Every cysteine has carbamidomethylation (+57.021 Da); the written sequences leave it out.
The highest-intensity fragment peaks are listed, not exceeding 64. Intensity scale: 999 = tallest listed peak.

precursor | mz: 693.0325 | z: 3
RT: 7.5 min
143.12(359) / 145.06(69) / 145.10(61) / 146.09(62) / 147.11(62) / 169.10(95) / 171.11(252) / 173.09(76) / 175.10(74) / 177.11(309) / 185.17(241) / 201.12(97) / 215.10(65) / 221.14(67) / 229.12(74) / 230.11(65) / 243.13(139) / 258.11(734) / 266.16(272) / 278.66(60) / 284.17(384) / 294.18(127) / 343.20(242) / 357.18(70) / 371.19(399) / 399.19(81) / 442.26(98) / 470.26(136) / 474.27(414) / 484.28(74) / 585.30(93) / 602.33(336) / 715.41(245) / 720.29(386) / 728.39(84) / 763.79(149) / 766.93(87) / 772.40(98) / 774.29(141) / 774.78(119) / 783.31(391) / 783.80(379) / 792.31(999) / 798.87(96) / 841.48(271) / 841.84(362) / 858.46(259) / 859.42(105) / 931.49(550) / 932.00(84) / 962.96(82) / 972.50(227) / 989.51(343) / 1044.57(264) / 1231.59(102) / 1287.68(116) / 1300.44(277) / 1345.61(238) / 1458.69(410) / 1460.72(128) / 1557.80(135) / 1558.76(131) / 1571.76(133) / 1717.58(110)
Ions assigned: y8 (931.49) | y4 (474.27) | internal EIQ (371.19) | y17²⁺ (989.51) | y5 (602.33) | y9 (1044.57) | y15²⁺ (858.46) | y6 (715.41) | y11 (1287.68) | b7-H2O (772.40) | y5-NH3 (585.30) | y16²⁺ (932.00) | b2 (215.10)
Likeliest peptide: VDFSDLLDKLSEIQGIER (confidence 0.99)
Modifications: none
Monoisotopic mass: 2076.0739 Da
Mass error: +0.9 ppm
Organism: Helicobacter pylori
Observed mass: 2076.076 Da
Order not shown by the fragments: S4-L7, D8-K9, S11-E12, G15-R18

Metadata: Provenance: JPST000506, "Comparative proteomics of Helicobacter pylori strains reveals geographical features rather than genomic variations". Conditions of this sample: organism: Helicobacter pylori. Protein cleavage by trypsin.